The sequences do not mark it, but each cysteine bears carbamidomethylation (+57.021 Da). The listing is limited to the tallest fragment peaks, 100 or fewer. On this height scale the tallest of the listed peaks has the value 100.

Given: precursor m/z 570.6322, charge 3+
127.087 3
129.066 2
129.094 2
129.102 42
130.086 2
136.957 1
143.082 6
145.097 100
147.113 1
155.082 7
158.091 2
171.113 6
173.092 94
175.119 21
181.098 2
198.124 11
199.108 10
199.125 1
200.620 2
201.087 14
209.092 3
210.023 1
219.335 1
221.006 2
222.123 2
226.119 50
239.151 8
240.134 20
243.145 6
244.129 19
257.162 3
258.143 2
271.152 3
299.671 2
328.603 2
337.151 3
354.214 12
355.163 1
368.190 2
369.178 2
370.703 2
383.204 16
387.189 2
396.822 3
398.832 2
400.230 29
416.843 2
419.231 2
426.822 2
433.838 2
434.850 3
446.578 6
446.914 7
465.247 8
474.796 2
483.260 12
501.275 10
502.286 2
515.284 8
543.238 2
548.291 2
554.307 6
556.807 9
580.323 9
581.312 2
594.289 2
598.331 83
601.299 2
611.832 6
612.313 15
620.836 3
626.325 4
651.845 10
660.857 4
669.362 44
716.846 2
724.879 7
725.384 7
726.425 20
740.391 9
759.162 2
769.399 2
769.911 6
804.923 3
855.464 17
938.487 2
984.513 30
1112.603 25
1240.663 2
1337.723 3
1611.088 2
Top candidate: TAAEPQKEEKPTPQR (confidence 0.99)
Modified residues: none
Precursor error: +0.2 ppm
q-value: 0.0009
Protein match: Protein-glutamate methylesterase/protein-glutamine glutaminase (cheB, P62646)
Residues: 163-177
Precursor neutral mass: 1708.875 Da
Order taken from the database: P13-Q14
Ions assigned:
* 143.082 = internal-AA
* 145.097 = a2
* 155.082 = b2-18
* 158.091 = y1-17
* 171.113 = internal-PT-28
* 173.092 = b2
* 175.119 = y1
* 181.098 = internal-PT-18
* 199.108 = internal-PT
* 200.620 = y3^2+
* 201.087 = internal-AE
* 226.119 = b3-18
* 240.134 = internal-KE-18
* 244.129 = b3
* 257.162 = internal-QK
* 258.143 = internal-KE
* 299.671 = y5^2+
* 354.214 = internal-PQK
* 355.163 = b4-18
* 369.178 = internal-AAEP
* 383.204 = y3-17
* 387.189 = internal-KEE
* 400.230 = y3
* 419.231 = y7-18^2+
* 483.260 = internal-EPQK
* 501.275 = y4
* 515.284 = internal-KEEK
* 548.291 = y9-17^2+
* 556.807 = y9^2+
* 580.323 = y5-18
* 598.331 = y5
* 611.832 = y10-18^2+
* 620.836 = y10^2+
* 669.362 = y11^2+
* 724.879 = y12-18^2+
* 725.384 = y12-18^2+ M+1
* 726.425 = y6
* 740.391 = internal-PQKEEK
* 769.399 = y13^2+
* 804.923 = y14^2+
* 855.464 = y7
* 984.513 = y8
* 1112.603 = y9
* 1240.663 = y10
* 1337.723 = y11

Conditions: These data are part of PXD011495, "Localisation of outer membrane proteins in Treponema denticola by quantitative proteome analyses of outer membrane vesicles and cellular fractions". The origin of the sample is Treponema denticola ATCC 35405. Sample details: strain: ATCC 35405. The digest was prepared with trypsin. Spectrometer: Q Exactive.